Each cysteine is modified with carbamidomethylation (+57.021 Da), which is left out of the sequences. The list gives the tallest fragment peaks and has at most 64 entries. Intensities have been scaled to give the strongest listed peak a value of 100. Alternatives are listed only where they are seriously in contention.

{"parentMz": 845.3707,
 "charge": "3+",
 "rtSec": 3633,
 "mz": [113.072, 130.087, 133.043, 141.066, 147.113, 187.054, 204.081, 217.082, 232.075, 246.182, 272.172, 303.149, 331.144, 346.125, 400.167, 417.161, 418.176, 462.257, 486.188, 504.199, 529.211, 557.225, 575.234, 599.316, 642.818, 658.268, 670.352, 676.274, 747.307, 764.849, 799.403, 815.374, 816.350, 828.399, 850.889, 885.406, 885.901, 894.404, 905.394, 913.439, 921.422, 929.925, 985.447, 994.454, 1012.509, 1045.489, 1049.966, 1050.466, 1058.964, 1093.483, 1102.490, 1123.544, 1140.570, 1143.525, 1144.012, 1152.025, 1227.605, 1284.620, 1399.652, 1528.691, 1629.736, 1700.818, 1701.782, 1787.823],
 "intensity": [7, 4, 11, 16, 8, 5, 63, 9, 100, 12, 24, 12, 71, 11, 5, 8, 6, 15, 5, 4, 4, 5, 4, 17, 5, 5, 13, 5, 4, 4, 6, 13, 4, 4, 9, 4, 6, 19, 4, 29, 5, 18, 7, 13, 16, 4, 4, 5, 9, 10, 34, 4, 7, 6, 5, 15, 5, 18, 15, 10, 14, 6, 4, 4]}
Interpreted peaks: 147.113 -> y1 +K, 246.182 -> y2 +V, 462.257 -> y4 +SE, 599.316 -> y5 +H, 670.352 -> y6 +A, 799.403 -> y7 +E, 913.439 -> y8 +N, 1012.509 -> y9 +V, 1140.570 -> y10 +Q, 1227.605 -> y11 +S, 1284.620 -> y12 +G, 642.818 -> y12++, 1399.652 -> y13 +D, 1528.691 -> y14 +E, 764.849 -> y14++, 1629.736 -> y15 +T, 815.374 -> y15++, 850.889 -> y16++ +A, 1787.823 -> y17 +S, 894.404 -> y17++, 929.925 -> y18++ +A, 994.454 -> y19++ +E, 1058.964 -> y20++ +E, 1102.490 -> y21++ +S, 1152.025 -> y22++ +V, 232.075 -> b2 +CA, 331.144 -> b3 +V, 418.176 -> b4 +S, 747.307 -> b7 +EEA, 130.087 -> y1-NH3, 1123.544 -> y10-NH3, 885.406 -> y17-H2O++, 885.901 -> y17-NH3++, 921.422 -> y18-NH3++, 985.447 -> y19-H2O++, 1049.966 -> y20-H2O++, 1050.466 -> y20-NH3++, 1093.483 -> y21-H2O++, 400.167 -> b4-H2O, 529.211 -> b5-H2O, 133.043 -> a1, 204.081 -> a2, 303.149 -> a3, 217.082 -> SE internal, 346.125 -> SEE internal, 417.161 -> SEEA internal
Top hit: CAVSEEASATEDGSQVNEAHSEVK
Confidence: high
Modified residues: only the fixed ones
Elemental formula: C100H160N30O45S
Calculated mass: 2533.0875 Da
Error: +1.1 ppm
Intensity explained: 86%
Backbone bonds with an ion: 21 of 23
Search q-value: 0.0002
Species: Gallus gallus
Stretches of unproven order: C1-A2, S21-E22

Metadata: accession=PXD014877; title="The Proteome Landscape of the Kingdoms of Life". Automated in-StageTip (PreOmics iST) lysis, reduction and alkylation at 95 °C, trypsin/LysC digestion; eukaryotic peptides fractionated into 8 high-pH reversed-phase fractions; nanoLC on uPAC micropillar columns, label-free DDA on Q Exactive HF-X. Conditions of this sample: organism: Gallus gallus; fraction: high-pH fraction 7. Proteolysis: trypsin. The spectra were recorded with HCD fragmentation.